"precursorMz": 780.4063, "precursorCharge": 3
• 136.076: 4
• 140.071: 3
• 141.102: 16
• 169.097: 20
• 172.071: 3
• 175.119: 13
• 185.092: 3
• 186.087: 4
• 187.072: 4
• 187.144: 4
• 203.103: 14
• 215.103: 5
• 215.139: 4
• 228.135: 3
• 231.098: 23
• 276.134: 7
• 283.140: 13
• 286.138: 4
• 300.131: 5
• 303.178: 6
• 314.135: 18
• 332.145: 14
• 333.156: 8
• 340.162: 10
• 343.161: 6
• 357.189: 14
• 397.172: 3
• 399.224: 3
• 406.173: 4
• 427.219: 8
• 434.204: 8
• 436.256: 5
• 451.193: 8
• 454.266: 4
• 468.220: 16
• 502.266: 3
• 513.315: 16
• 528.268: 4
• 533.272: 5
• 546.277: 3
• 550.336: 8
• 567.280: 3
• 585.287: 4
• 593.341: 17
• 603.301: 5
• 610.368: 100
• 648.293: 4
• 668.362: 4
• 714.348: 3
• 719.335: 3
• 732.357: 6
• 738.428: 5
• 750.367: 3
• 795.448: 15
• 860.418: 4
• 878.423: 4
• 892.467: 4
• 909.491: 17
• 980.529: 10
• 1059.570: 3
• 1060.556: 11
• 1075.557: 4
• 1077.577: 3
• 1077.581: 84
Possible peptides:
1. TETITGFQVDAVPANGQPPIQR (very high)
Elemental formula: C102H163N29O34
Monoisotopic mass: 2338.1917 Da
Bond coverage: 15 of 21
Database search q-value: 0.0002
Neutral mass: 2338.197 Da
Marked peaks: 175.119 = y(1), 303.178 = y(2), 513.315 = y(4), 610.368 = y(5), 738.428 = y(6), 795.448 = y(7), 909.491 = y(8), 980.529 = y(9), 1077.581 = y(10), 231.098 = b(2), 332.145 = b(3), 546.277 = b(5), 603.301 = b(6), 750.367 = b(7), 878.423 = b(8), 593.341 = y(5)-NH3, 892.467 = y(8)-NH3, 1060.556 = y(10)-NH3, 314.135 = b(3)-H2O, 427.219 = b(4)-H2O, 528.268 = b(5)-H2O, 585.287 = b(6)-H2O, 732.357 = b(7)-H2O, 860.418 = b(8)-H2O, 203.103 = a(2), 141.102 = internal-PA-CO, 169.097 = internal-PA, 172.071 = internal-NG, 186.087 = internal-AN, 187.072 = internal-DA, 187.144 = internal-TI-CO, 215.103 = internal-VD, 215.139 = internal-TI, 228.135 = internal-QV, 276.134 = internal-FQ, 283.140 = internal-PAN, 286.138 = internal-VDA, 300.131 = internal-NGQ, 333.156 = internal-GFQ, 340.162 = internal-PANG, 343.161 = internal-QVD, 434.204 = internal-TGFQ, 436.256 = internal-QPPI, 468.220 = internal-PANGQ

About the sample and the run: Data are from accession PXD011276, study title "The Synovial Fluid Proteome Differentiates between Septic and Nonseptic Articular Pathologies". Organism(s): Equus caballus. Sample conditions: material: synovial fluid; health: osteoarthritis; extract: ProteoMiner low-abundance protein enrichment, on-bead tryptic digest. Digestion protease: trypsin. Instrument | Q Exactive.